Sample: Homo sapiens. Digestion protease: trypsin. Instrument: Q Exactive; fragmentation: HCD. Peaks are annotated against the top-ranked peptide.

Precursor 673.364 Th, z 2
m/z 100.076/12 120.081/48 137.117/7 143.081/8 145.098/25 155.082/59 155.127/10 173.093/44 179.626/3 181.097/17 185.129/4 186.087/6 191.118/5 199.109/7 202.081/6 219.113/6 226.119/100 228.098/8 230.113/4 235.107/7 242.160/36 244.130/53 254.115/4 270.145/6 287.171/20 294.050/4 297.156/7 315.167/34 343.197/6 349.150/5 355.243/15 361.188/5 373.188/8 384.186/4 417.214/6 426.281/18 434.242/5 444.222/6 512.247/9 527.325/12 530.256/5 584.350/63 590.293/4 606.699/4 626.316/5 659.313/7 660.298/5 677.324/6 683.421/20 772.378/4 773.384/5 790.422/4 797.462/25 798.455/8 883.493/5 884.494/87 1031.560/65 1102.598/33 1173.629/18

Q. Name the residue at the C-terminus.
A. It is lysine (K).

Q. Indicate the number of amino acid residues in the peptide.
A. The peptide has 14 residues.

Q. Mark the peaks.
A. 226.119 -> b3-H2O, 884.494 -> y9, 1031.560 -> y10, 584.350 -> y6, 155.082 -> b2-H2O, 244.130 -> b3, 120.081 -> F immonium, 173.093 -> b2, 242.160 -> y2, 315.167 -> b4, 1102.598 -> y11, 797.462 -> y8, 145.098 -> a2, 683.421 -> y7, 287.171 -> a4, 426.281 -> y4, 1173.629 -> y12, 355.243 -> y3, 527.325 -> y5, 155.127 -> y1, 143.081 -> internal AA, 137.117 -> y1-H2O, 297.156 -> b4-H2O, 235.107 -> internal FS, 219.113 -> internal AF, 343.197 -> internal GTAI, 444.222 -> b5-H2O, 202.081 -> internal SN, 434.242 -> y9-NH3²⁺, 349.150 -> internal FSN, 191.118 -> internal AF-CO, 230.113 -> internal GTA, 185.129 -> internal AI

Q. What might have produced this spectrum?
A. ATAAFSNVGTAISK[+8.0142] - 0.99

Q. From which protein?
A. Tumor protein D53 (TPD52L1, Q16890), residues 110 to 123.

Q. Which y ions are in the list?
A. y1, y2, y3, y4, y5, y6, y7, y8, y9, y10, y11 and y12.

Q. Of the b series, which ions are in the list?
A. b2, b3 and b4.

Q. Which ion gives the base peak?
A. That peak, m/z 226.119, is b3-H2O: the first 3 residues (ATA), charge 1+ after loss of water.